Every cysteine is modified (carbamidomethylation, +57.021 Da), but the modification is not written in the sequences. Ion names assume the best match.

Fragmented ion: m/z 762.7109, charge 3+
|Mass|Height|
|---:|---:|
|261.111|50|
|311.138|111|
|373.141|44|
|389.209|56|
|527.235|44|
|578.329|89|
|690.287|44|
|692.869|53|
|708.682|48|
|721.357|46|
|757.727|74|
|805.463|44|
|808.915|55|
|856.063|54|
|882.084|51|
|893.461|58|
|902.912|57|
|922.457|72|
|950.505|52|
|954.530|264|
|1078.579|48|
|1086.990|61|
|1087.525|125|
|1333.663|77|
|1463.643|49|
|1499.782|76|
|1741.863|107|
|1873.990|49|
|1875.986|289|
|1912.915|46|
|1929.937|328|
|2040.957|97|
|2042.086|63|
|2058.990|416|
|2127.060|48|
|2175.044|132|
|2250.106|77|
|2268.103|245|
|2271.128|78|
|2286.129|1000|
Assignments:
- 578.329: y5
- 805.463: y7 +NI
- 1741.863: y14
- 1929.937: y16 +ST
- 2058.990: y17 +E
- 1912.915: y16-NH3
- 2040.957: y17-H2O
- 1463.643: b12-H2O
Leading candidate: INESTQN(deam)WHQLENIGNFIK (prob. 20%); INESTQNWHQ(deam)LENIGNFIK (prob. 15%); INESTQ(deam)NWHQLENIGNFIK (prob. 5%)
Positional isomers that this scan does not fully resolve.

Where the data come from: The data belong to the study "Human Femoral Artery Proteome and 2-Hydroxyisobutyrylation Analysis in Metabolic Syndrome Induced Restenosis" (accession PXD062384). The sample under study is from Homo sapiens. Digestion enzyme: trypsin. The instrument in this experiment was timsTOF Pro. The peak lists were processed by MaxQuant, which moves fragments of known charge to their 1+ m/z.